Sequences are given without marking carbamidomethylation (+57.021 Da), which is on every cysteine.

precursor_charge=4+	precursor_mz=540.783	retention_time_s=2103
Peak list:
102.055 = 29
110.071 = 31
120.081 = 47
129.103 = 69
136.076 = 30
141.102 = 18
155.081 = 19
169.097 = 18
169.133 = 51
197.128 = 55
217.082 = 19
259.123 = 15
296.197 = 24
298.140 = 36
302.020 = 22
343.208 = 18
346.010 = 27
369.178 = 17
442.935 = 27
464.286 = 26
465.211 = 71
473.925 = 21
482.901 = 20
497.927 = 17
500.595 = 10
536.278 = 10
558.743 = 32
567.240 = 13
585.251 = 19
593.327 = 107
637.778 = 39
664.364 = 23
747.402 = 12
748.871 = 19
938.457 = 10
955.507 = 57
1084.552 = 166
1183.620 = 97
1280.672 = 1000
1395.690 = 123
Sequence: PVVPAEATDPVEQRAQEAPR 99%
Mods: none
Chemical formula: C92H150N28O32
Calculated mass: 2159.0971 Da
Matched intensity: 79%
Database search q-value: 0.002
Order not shown by the fragments: P1-V2, P4-A5, Q13-E17, A18-R20
Fragment matches:
1280.67  y11
1084.55  y9
1395.69  y12
593.33  b6
1183.62  y10
955.51  y8
197.13  b2
169.13  a2
298.14  internal PAE
102.06  imm(E)
464.29  b5
296.20  b3
664.36  b7
748.87  y13^2+
217.08  internal TD
585.25  internal PAEATD
343.21  y3
141.10  internal PA-CO
169.10  internal PA
369.18  internal PAEA
747.40  b8-H2O
536.28  parent-H2O^4+

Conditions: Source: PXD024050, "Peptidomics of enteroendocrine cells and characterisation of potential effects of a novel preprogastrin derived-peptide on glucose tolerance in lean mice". Organism: Mus musculus. The peptides went into the measurement without being digested by a protease. For these measurements the instrument was Q Exactive.